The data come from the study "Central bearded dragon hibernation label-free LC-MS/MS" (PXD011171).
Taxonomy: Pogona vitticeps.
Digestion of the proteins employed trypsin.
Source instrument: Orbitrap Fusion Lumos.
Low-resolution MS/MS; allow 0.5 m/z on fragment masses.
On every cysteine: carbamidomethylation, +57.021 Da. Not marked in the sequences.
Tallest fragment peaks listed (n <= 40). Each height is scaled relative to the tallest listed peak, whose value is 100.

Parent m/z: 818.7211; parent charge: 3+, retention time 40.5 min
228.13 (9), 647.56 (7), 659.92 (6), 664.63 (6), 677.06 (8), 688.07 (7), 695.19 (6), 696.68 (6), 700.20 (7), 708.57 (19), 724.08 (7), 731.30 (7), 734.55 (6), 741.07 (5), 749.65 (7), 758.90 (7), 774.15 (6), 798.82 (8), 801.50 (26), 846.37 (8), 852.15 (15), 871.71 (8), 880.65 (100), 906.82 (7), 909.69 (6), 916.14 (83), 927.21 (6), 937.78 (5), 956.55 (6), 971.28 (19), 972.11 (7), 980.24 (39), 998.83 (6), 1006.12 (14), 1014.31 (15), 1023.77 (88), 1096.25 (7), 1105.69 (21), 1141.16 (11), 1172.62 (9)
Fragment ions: 846.37 [y8] | 1172.62 [y11 +PQT] | 708.57 [y13^2+ +SR] | 801.50 [y15^2+ +GE] | 852.15 [y16^2+ +T] | 880.65 [y17^2+ +G] | 916.14 [y18^2+ +A] | 980.24 [y19^2+ +Q] | 1023.77 [y20^2+ +S] | 695.19 [b7] | 871.71 [y17-H2O^2+] | 971.28 [y19-H2O^2+] | 228.13 [b3-H2O]
Suggested sequence: SSAYSQAGTGESRPQTPLSEASSR
Match confidence: 0.99
PTMs: none
Formula: C99H160N32O41
Precursor error: -0.2 ppm
Bond coverage: 9 of 23
Protein: Striated muscle preferentially expressed protein kinase isoform X1 (SPEG, A0A6J0TNS4)
Protein positions: 383-406
Neutral mass: 2453.141 Da
Order taken from the database: S1-Y4, G10-E11, S12-R13, P14-T16, P17-R24